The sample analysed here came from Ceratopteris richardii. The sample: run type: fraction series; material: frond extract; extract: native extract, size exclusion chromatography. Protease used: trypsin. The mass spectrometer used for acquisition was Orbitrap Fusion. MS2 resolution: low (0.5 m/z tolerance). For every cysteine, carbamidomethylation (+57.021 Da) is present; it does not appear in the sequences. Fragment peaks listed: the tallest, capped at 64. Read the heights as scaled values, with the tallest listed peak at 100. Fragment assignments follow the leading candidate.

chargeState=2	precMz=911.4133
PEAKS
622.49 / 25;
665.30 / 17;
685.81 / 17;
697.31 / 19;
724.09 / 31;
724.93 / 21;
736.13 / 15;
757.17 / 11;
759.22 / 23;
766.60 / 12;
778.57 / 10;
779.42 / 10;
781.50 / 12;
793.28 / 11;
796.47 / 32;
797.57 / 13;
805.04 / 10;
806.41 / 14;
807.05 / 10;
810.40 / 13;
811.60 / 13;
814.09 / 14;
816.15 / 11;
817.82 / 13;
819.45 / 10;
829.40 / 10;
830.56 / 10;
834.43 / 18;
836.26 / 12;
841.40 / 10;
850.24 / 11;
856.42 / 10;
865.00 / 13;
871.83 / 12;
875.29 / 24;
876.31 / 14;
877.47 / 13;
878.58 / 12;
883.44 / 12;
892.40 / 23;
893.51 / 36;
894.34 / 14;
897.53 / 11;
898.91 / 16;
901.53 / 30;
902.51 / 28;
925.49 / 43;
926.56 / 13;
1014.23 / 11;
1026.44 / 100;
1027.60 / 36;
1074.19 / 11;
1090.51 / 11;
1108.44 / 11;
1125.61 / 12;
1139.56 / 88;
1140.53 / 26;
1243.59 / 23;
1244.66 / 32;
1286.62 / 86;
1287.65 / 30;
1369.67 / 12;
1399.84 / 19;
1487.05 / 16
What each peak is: b6-18 665.30, y5 697.31, b7 796.47, b7 isotope 797.57, y6 810.40, b8 897.53, y7 925.49, y7 isotope 926.56, y8 1026.44, y8 isotope 1027.60, b10 1125.61, y9 1139.56, y9 isotope 1140.53, y10 1286.62, y10 isotope 1287.65, b12 1369.67, y11 1399.84
Top candidate: YGSDLFITDIDEYDR, 0.99
Calculated monoisotopic mass: 1820.8105 Da
Mass error: +0.9 ppm
Backbone bonds with an ion: 8 of 14
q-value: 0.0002
From protein: Phosphoadenosine phosphosulphate reductase domain-containing protein (KP509_13G069400, A0A8T2TIT6)
Position in protein: 195-209
Protein's organism: Ceratopteris richardii
Precursor neutral mass: 1820.812 Da
Order not fixed by the main ion series: Y1-D4, D11-E12, Y13-R15